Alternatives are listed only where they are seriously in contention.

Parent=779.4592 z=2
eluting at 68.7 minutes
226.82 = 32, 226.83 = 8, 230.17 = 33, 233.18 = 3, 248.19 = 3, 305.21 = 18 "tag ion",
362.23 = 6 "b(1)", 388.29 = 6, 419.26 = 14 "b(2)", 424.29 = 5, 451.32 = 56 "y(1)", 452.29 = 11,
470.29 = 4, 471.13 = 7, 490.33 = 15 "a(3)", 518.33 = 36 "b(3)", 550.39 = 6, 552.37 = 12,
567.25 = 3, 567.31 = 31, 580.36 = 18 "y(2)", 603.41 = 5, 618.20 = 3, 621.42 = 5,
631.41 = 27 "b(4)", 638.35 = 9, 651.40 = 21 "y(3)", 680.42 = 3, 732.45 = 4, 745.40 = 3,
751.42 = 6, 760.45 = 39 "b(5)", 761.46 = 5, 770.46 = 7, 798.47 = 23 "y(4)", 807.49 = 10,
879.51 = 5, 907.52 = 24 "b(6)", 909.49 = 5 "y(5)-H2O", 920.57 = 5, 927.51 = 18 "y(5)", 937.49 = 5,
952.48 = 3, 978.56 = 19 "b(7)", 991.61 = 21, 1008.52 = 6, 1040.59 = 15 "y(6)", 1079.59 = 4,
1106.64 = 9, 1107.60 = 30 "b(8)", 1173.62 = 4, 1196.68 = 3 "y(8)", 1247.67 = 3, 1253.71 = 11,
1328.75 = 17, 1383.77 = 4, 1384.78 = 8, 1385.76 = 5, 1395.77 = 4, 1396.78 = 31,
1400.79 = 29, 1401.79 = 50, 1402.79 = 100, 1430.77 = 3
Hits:
- (tmtpro)-GGVIEFAEK(tmtpro)	0.99
Modifications: a TMTpro tag on the N-terminus and a TMTpro tag on K9
Formula: C59[13C]14H118N12[15N]4O20
Calculated monoisotopic mass: 1556.9059 Da
Precursor mass error: -1.3 ppm
Explained intensity: 41%
Cleavages seen: 8 of 8
Order taken from the database: none

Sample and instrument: Protease: trypsin. The experiment used Orbitrap Fusion Lumos as its mass spectrometer.